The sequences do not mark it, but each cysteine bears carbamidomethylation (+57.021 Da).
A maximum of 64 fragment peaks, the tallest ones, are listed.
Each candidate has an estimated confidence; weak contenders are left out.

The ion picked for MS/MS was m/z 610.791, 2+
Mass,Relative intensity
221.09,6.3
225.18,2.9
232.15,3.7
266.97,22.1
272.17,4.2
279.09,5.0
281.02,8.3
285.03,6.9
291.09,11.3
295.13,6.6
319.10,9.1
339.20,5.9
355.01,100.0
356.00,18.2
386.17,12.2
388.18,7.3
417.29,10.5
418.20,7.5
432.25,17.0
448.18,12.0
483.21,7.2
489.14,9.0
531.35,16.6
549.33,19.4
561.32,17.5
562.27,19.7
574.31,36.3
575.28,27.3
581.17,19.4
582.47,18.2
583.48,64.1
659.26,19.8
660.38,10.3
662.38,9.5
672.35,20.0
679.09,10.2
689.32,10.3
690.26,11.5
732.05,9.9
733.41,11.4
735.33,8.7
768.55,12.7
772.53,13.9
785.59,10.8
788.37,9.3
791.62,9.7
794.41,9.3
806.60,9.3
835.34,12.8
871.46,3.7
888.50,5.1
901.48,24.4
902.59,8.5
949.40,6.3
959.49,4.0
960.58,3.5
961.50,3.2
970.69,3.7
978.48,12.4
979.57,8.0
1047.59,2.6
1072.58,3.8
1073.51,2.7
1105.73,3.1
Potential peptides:
1. [Delta:H(2)C(2)]-M[Oxidation]EGGAALYNPR (confidence 40%)
Explained peaks:
y2 272.17
y3 386.17
y4 549.33
y5 662.38
y6 733.41
y10 1047.59
b4 417.29
b7 672.35
b8 835.34
b9 949.40
y9-NH3 901.48
b2-H2O 285.03
y9-NH3 iso1 902.59

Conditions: The sample originates from Arabidopsis thaliana. Digest: trypsin. The instrument in this experiment was LTQ Orbitrap Velos. The fragment scans are low resolution (about ±0.5 m/z).